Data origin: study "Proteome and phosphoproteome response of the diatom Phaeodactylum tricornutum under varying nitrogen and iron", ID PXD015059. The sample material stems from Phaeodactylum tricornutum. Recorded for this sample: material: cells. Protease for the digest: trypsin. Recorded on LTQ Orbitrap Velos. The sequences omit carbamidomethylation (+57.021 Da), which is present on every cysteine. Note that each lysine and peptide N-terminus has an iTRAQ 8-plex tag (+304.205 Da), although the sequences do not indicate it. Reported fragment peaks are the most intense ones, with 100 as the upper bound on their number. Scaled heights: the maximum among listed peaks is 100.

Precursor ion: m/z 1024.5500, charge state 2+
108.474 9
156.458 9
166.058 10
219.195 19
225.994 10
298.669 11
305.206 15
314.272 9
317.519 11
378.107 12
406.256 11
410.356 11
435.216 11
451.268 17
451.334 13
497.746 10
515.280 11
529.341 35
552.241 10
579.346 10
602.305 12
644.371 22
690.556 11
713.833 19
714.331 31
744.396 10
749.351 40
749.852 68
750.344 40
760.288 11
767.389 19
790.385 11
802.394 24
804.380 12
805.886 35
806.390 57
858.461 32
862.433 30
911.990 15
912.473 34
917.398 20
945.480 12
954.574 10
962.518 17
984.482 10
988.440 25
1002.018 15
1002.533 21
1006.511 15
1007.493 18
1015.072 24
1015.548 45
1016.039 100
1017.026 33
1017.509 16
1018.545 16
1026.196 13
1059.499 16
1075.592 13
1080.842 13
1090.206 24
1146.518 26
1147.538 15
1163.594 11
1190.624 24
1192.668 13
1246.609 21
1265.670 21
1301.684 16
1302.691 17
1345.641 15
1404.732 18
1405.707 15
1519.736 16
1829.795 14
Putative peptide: TNQVSQLDVDDILQR (high, 99%)
Modifications: only the fixed ones
Calculated monoisotopic mass: 2047.0853 Da
Mass error: +0.1 ppm
Intensity explained: 25%
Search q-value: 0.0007
Protein match: Uncharacterized protein (PTTT1_LOCUS16704, A0A8J9T3E8)
Position in protein: 137-151
Measured neutral mass: 2047.085 Da
Stretches of unproven order: N2-V4, S5-Q6, V9-D10, I12-R15
Peaks accounted for:
b1: 406.26
y4: 529.34
y5: 644.37
y7: 858.46
b6-NH3: 945.48
b6: 962.52
precursor-H2O++: 1015.55
precursor-NH3++: 1016.04
b7: 1075.59
b8: 1190.62
y11: 1301.68
y11 iso1: 1302.69
b10: 1404.73
b11: 1519.74